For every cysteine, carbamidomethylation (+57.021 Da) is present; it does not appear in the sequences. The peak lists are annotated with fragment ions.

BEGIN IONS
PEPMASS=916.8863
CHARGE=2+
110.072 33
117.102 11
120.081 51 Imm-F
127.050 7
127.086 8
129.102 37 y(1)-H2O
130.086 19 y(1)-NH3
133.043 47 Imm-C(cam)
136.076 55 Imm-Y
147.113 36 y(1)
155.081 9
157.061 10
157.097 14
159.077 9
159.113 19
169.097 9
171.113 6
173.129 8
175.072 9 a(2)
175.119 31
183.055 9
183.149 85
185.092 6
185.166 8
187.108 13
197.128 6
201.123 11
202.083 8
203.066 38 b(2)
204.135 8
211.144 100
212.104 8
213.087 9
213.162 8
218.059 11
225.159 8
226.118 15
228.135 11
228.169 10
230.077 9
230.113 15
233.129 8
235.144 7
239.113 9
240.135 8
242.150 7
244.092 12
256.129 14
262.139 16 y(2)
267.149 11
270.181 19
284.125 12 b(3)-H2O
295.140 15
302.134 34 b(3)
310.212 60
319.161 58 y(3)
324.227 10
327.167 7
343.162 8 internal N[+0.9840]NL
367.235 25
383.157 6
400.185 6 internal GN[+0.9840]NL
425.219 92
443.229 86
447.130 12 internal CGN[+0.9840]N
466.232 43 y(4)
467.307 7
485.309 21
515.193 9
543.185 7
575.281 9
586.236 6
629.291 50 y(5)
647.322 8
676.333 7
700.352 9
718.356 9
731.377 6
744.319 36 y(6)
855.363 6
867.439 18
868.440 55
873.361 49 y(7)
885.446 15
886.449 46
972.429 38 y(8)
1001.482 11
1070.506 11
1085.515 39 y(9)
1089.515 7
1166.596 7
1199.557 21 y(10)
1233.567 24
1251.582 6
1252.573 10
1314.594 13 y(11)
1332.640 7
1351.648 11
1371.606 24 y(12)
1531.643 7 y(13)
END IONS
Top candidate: SDVCGN[+0.9840]NLVEDYFGDK
Conf.: high
Modified residues: deamidation on N6
Chemical formula: C77H113N19O31S
Monoisotopic mass: 1831.7571 Da
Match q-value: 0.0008
Neutral mass: 1831.758 Da
Residues the ladder does not order: S1-D2

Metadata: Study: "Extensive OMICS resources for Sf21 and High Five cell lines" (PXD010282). The study covers Spodoptera frugiperda and Trichoplusia ni. Proteolysis was carried out with trypsin. The peak lists were processed by MaxQuant, which moves fragments of known charge to their 1+ m/z.